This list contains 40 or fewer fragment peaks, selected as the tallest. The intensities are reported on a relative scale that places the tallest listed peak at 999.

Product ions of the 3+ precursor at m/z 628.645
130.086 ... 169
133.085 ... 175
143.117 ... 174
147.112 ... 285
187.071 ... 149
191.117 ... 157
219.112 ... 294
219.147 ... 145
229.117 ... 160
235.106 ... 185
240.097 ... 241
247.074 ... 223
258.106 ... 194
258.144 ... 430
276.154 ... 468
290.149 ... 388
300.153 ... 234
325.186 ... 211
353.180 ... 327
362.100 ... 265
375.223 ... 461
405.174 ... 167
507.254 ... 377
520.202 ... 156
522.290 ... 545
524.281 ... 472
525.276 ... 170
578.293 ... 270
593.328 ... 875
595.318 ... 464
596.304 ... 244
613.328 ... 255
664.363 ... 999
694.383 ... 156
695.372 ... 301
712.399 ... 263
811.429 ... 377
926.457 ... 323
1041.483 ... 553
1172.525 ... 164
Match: EQLK[+43.0058]AVMDDFAAFVEK (fairly confident)
Calculated mass: 1882.9135 Da
Explained intensity: 82%
From protein: Albumin (ALB, P02768)
Location: 566-581
Measured neutral mass: 1882.913 Da
Residues the ladder does not order: E1-Q2, L3-A5
Assignments:
147.11	y1
276.15	y2
375.22	y3
522.29	y4
593.33	y5
664.36	y6
811.43	y7
926.46	y8
1041.48	y9
1172.53	y10
258.11	b2
613.33	b5
712.40	b6
130.09	y1-NH3
258.14	y2-H2O
240.10	b2-H2O
353.18	b3-H2O
524.28	b4-H2O
595.32	b5-H2O
596.30	b5-NH3
694.38	b6-H2O
695.37	b6-NH3
191.12	int FA-CO
219.11	int FA
229.12	int VE
247.07	int MD
290.15	int FAA
362.10	int MDD
405.17	int DFAA

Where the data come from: Source species: Homo sapiens. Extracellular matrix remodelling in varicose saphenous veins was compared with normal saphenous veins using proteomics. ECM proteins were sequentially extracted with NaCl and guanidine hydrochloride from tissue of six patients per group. Experimental condition: material: saphenous vein tissue; clinical group: normal saphenous vein; extract: 0.5 M NaCl extract. Digestion was done with trypsin. Peptides were fragmented with HCD.